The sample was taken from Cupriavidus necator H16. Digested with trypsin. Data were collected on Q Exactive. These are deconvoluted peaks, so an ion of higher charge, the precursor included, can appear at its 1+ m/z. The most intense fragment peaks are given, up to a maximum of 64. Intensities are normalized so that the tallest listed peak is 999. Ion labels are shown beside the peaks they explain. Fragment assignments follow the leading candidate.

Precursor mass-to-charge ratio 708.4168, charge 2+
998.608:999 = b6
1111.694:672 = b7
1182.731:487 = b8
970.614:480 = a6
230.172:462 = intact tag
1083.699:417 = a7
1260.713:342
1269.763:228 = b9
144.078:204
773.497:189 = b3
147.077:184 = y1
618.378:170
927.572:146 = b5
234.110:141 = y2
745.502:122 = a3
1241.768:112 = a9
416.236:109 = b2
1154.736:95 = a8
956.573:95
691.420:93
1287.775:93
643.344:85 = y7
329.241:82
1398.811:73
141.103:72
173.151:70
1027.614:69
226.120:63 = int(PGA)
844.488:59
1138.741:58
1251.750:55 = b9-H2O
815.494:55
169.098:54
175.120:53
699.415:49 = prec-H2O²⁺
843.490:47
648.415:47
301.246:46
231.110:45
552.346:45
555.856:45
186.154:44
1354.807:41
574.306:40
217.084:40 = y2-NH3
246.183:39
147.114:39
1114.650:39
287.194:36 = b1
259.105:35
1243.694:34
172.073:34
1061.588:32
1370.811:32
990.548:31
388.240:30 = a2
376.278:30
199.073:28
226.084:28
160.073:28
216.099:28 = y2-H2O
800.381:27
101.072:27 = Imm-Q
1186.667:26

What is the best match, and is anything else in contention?
1. (tmt)-GEK(tmt)PGAIASQ	0.99

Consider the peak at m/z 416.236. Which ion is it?
m/z 416.236: b2, the first 2 residues (GE), charge 1+.

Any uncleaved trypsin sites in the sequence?
The peptide contains none.

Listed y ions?
y1, y2 and y7.